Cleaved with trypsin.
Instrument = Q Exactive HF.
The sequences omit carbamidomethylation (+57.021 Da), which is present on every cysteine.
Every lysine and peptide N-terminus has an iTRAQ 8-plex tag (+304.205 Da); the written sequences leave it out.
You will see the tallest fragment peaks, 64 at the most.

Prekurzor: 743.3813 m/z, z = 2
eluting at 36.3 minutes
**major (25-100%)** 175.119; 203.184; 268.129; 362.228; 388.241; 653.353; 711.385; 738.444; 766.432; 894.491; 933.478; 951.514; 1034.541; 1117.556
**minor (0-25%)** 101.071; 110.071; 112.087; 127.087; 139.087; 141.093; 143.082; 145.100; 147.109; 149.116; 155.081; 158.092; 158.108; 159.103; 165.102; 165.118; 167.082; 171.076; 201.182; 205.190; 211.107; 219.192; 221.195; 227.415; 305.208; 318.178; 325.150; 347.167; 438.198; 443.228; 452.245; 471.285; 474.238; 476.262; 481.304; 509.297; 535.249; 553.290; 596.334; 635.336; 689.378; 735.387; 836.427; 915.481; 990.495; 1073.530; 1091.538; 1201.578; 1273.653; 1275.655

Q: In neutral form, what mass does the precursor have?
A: It comes to 1484.748 Da, via (m/z − 1.00728) × 2.

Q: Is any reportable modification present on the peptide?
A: Yes, specifically oxidation on M1.

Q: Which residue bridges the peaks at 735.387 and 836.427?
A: Spacing 101.040 -> threonine (T), residue mass 101.048.

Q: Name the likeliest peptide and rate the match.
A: M[Oxidation]TPTFQLGDR (very high, 99%)

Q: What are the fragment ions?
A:
101.071  Imm-Q
112.087  Imm-R-NH3
158.092  y1-NH3+
175.119  y1+
347.167  y3+
443.228  y4-NH3+
452.245  b1+
474.238  internal-PTFQ
553.290  b2+
711.385  prec-CH4SO++
735.387  y6+
836.427  y7+
915.481  y8-H2O+
933.478  y8+
1034.541  y9+

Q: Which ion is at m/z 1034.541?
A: m/z: 1034.541 | Ion: y9+ | Description: the last 9 residues (TPTFQLGDR), charge 1+

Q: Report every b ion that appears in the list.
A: b1 and b2.

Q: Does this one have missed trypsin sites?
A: Zero missed sites.